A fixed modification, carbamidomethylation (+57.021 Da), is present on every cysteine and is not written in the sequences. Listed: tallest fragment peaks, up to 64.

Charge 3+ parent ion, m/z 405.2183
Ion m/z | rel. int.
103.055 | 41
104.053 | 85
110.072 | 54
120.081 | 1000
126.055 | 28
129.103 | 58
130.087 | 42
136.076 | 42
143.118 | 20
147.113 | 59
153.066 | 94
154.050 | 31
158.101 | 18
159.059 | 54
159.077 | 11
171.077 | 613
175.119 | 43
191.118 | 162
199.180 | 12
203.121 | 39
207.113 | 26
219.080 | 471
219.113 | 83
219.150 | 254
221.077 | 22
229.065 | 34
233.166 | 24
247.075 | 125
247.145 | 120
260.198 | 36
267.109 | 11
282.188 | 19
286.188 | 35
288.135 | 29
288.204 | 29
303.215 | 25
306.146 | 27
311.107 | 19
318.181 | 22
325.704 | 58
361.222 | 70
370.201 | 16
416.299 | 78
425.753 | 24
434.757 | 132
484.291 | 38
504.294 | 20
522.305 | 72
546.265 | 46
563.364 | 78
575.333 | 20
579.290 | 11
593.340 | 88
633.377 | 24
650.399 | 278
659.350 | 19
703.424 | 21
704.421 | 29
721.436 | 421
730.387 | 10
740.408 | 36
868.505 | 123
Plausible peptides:
1. DMVFASFIRK (0.99)
Modifications: none | Theoretical neutral mass: 1212.6325 Da | Species: Homo sapiens | Neutral mass: 1212.633 Da | Residues whose order the peaks leave open: D1-M2
Fragment matches: 104.053 (imm. M) | 120.081 (imm. F) | 129.103 (y1-H2O) | 130.087 (y1-NH3) | 147.113 (y1) | 159.077 (internal-AS) | 191.118 (internal-FA-CO) | 219.080 (a2) | 219.113 (internal-FA) | 219.150 (internal-VF-CO) | 229.065 (b2-H2O) | 247.075 (b2) | 247.145 (internal-VF) | 282.188 (y4(2+)) | 286.188 (y2-NH3) | 288.135 (internal-FAS-H2O) | 303.215 (y2) | 306.146 (internal-FAS) | 318.181 (internal-VFA) | 325.704 (y5(2+)) | 361.222 (y6(2+)) | 416.299 (y3) | 425.753 (y7-H2O(2+)) | 434.757 (y7(2+)) | 484.291 (y8(2+)) | 504.294 (internal-SFIR) | 563.364 (y4) | 633.377 (y5-NH3) | 650.399 (y5) | 703.424 (y6-H2O) | 721.436 (y6) | 868.505 (y7)

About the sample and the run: The sample material stems from Homo sapiens. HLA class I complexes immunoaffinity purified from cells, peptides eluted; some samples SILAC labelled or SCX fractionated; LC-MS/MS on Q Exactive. The data were collected using HCD fragmentation.